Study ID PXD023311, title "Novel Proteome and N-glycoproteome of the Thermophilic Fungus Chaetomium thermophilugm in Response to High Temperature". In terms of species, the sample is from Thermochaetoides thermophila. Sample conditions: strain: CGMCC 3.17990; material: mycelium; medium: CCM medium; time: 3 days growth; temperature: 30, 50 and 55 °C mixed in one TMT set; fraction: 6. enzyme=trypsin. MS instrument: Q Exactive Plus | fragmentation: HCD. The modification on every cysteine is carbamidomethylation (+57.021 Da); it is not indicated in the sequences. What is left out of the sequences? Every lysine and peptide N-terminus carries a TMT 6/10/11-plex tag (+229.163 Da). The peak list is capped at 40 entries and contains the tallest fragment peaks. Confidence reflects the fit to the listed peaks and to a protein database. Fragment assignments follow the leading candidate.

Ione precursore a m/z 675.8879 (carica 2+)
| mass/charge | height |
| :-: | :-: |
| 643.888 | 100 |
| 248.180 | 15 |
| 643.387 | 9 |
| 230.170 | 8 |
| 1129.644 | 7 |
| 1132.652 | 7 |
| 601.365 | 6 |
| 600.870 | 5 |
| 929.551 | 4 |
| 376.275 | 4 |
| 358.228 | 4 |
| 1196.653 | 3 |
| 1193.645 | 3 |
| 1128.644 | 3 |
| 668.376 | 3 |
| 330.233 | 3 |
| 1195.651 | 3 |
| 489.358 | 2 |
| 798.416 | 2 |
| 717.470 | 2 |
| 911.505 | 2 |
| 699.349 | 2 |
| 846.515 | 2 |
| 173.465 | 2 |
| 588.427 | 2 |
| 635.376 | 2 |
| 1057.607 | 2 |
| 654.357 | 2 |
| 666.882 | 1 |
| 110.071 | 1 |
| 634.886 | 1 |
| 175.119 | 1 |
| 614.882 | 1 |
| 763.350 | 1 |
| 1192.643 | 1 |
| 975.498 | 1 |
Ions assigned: 643.888: precursor-CH4SO++ | 230.170: whole tag | 929.551: y6-CH4SO | 376.275: y1 | 358.228: b1 | 330.233: a1 | 489.358: y2 | 798.416: b5-CH4SO | 717.470: y4 | 911.505: b6-CH4SO | 699.349: b4-CH4SO | 846.515: y5 | 588.427: y3 | 666.882: precursor-H2O++ | 763.350: b4 | 975.498: b6
Ranked matches: {"QM[Oxidation]EEVLK": "fairly high, 90%"}
PTMs: oxidation on M2
Calculated monoisotopic mass: 1349.7630 Da
Intensity explained: 65%
Cleavages seen: 6 of 6
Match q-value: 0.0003
Source protein: Reductase-like protein (CTHT_0011490, G0S0W6)
Protein positions: 146-152
Protein's organism: Chaetomium thermophilum
Measured neutral mass: 1349.761 Da
Order not shown by the fragments: none